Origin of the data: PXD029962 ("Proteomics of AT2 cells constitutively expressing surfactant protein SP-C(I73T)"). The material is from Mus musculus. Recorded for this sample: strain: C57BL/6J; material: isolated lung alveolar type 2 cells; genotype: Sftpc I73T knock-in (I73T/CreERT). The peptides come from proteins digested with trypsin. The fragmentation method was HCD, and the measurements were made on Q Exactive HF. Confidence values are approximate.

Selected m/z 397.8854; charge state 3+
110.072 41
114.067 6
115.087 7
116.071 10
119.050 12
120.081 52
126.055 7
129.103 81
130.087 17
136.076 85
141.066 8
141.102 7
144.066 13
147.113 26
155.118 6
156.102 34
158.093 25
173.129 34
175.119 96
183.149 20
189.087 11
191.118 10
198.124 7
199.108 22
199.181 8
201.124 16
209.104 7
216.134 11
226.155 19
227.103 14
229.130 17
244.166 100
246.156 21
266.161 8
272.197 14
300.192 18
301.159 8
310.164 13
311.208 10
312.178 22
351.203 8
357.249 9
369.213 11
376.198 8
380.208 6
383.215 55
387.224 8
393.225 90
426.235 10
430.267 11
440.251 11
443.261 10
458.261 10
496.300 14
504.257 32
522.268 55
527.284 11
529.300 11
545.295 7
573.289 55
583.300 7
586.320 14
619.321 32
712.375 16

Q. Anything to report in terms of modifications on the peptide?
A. Nope.

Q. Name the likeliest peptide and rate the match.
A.
1) SKINYGGDIPK (99%)

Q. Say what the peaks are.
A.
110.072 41 none
114.067 6 none
115.087 7 none
116.071 10 none
119.050 12 none
120.081 52 none
126.055 7 none
129.103 81 y1-H2O
130.087 17 y1-NH3
136.076 85 imm(Y)
141.066 8 none
141.102 7 none
144.066 13 none
147.113 26 y1
155.118 6 none
156.102 34 none
158.093 25 none
173.129 34 none
175.119 96 none
183.149 20 none
189.087 11 none
191.118 10 none
198.124 7 b2-H2O
199.108 22 b2-NH3
199.181 8 none
201.124 16 none
209.104 7 none
216.134 11 b2
226.155 19 y2-H2O
227.103 14 none
229.130 17 none
244.166 100 y2
246.156 21 none
266.161 8 none
272.197 14 none
300.192 18 none
301.159 8 none
310.164 13 none
311.208 10 b3-H2O
312.178 22 none
351.203 8 none
357.249 9 y3
369.213 11 none
376.198 8 none
380.208 6 none
383.215 55 none
387.224 8 none
393.225 90 none
426.235 10 b4-NH3
430.267 11 none
440.251 11 none
443.261 10 b4
458.261 10 none
496.300 14 none
504.257 32 none
522.268 55 none
527.284 11 none
529.300 11 y5
545.295 7 none
573.289 55 none
583.300 7 none
586.320 14 y6
619.321 32 none
712.375 16 none